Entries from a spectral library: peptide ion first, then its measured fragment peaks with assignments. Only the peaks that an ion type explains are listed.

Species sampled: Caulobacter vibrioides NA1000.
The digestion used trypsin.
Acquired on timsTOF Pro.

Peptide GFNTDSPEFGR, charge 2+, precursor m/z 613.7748
  MZ=303.157|INT=8 [y5^2]
  MZ=420.186|INT=12 [b4]
  MZ=508.250|INT=16 [y4]
  MZ=576.763|INT=6 [y10-NH3^2]
  MZ=605.304|INT=77 [y5]
  MZ=692.333|INT=59 [y6]
  MZ=790.341|INT=8 [y7-NH3]
  MZ=807.365|INT=69 [y7]
  MZ=908.409|INT=100 [y8]
  MZ=1004.434|INT=39 [y9-H2O]
  MZ=1022.456|INT=35 [y9]
Estimated confidence: very high

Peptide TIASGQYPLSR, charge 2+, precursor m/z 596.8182
  MZ=286.176|INT=6 [b3]
  MZ=412.219|INT=6 [b5-H2O]
  MZ=472.288|INT=40 [y4]
  MZ=480.753|INT=5 [y9-H2O^2]
  MZ=541.268|INT=20 [b6-NH3]
  MZ=588.312|INT=7 [prec-NH3^2]
  MZ=721.354|INT=6 [b7]
  MZ=763.410|INT=17 [y6]
  MZ=820.425|INT=22 [y7]
  MZ=907.465|INT=45 [y8]
  MZ=961.477|INT=21 [y9-NH3]
  MZ=978.501|INT=100 [y9]
Estimated confidence: very high

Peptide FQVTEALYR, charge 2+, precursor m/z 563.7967
  MZ=259.108|INT=6 [b2-NH3]
  MZ=276.134|INT=27 [b2]
  MZ=367.695|INT=3 [y6-H2O^2]
  MZ=451.271|INT=4 [y3]
  MZ=481.257|INT=14 [y8-H2O^2]
  MZ=522.300|INT=20 [y4]
  MZ=651.346|INT=28 [y5]
  MZ=752.394|INT=100 [y6]
  MZ=851.462|INT=90 [y7]
Estimated confidence: very high